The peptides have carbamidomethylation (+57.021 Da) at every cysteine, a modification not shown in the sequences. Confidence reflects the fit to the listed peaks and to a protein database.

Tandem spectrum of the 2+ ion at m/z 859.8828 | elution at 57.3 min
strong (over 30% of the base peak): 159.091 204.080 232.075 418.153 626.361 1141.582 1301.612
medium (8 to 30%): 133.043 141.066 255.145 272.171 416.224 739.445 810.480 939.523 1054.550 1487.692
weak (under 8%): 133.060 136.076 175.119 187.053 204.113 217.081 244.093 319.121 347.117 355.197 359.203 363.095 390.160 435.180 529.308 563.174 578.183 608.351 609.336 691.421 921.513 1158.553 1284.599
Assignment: CAWCSDEALPLGSPR
ID confidence: 0.99
Modifications: only the fixed ones; Calculated mass: 1717.7552 Da; Precursor error: -2.4 ppm; Explained intensity: 92%; Bonds covered: 13 of 14; Organism: Homo sapiens
Peak identities: 175.119 -> y1, 272.171 -> y2, 359.203 -> y3, 416.224 -> y4, 529.308 -> y5, 626.361 -> y6, 739.445 -> y7, 810.480 -> y8, 939.523 -> y9, 1054.550 -> y10, 1141.582 -> y11, 1301.612 -> y12, 1487.692 -> y13, 232.075 -> b2, 418.153 -> b3, 578.183 -> b4, 255.145 -> y2-NH3, 608.351 -> y6-H2O, 609.336 -> y6-NH3, 921.513 -> y9-H2O, 133.043 -> a1, 204.080 -> a2, 390.160 -> a3, 319.121 -> WC-CO internal, 347.117 -> WC internal, 355.197 -> PLGS internal, 363.095 -> CSD internal, 159.091 -> immonium W

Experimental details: The sample was taken from Homo sapiens. Sample details: clinical group: rheumatoid arthritis; material: CD14+ monocytes; treatment: tocilizumab; time: 4 months; method: LC-MS/MS Q Exactive. Fragmentation method: HCD.